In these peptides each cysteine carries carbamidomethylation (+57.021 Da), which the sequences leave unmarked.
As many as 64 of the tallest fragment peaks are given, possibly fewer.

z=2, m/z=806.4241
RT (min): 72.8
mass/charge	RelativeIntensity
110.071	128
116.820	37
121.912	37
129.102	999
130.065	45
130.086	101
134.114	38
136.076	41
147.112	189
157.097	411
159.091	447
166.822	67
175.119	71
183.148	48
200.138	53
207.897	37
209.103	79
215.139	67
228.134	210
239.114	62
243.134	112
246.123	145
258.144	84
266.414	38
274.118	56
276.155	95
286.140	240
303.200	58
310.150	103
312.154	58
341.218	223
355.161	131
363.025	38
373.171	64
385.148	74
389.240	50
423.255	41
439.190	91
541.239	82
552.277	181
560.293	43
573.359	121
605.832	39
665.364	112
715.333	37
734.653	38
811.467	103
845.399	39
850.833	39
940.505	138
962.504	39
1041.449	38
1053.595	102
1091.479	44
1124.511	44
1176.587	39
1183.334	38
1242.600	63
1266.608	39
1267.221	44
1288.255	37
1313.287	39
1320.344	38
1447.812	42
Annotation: 110.071 -> H immonium, 129.102 -> a1, 130.086 -> y1-NH3, 147.112 -> y1, 157.097 -> b1, 159.091 -> W immonium, 209.103 -> int(HA), 215.139 -> int(LE-CO), 239.114 -> int(TH), 243.134 -> int(LE), 246.123 -> int(SW-CO), 258.144 -> a2, 274.118 -> int(SW), 276.155 -> y2, 286.140 -> b2, 310.150 -> int(THA), 355.161 -> b3-H2O, 373.171 -> b3, 389.240 -> y3, 439.190 -> int(ETHA), 541.239 -> b4-H2O, 573.359 -> y5, 811.467 -> y7, 940.505 -> y8, 1053.595 -> y9
Suggested sequence: [Carbamyl]-IESWLETHALLEK
Conf.: firm, 99%
Modifications: carbamylation on the N-terminus
Precursor mass error: +2.0 ppm
Matched intensity: 65%
Bond coverage: 10 of 12
Organism: Homo sapiens
Observed mass: 1610.834 Da
Order taken from the database: T7-H8, A9-L10

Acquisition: Sampled organism(s): Homo sapiens. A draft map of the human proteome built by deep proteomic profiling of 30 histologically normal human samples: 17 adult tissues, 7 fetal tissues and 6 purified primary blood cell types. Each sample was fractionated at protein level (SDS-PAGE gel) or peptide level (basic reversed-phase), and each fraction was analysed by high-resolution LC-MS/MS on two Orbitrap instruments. Conditions of this sample: clinical group: histologically normal; time: adult; material: monocytes; extract: basic reversed-phase peptide fractionation; method: basic reversed-phase fractionation, LTQ Orbitrap Velos; fraction: 19. Digested with trypsin. Fragmented by HCD.